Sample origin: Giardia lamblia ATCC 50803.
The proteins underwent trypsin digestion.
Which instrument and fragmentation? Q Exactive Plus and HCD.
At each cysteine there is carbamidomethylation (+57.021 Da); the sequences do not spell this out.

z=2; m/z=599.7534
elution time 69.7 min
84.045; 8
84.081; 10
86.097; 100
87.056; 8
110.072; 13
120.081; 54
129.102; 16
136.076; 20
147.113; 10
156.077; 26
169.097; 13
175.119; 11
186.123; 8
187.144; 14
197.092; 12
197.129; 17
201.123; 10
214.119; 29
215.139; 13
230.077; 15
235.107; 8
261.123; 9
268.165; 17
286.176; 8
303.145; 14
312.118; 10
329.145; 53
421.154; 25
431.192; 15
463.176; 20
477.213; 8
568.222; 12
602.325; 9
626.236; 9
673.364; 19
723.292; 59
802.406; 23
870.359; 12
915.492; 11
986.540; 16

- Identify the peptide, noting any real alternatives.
  1. VNDFPYCFH: almost certain

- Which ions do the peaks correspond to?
  N immonium 87.056, H immonium 110.072, F immonium 120.081, Y immonium 136.076, y1+ 156.077, a2+ 186.123, b2-NH3+ 197.092, b2+ 214.119, internal-ND 230.077, internal-PY 261.123, y2+ 303.145, b3-NH3+ 312.118, b3+ 329.145, internal-PYC 421.154, y3+ 463.176, internal-FPYC 568.222, y4+ 626.236, y5+ 723.292, y6+ 870.359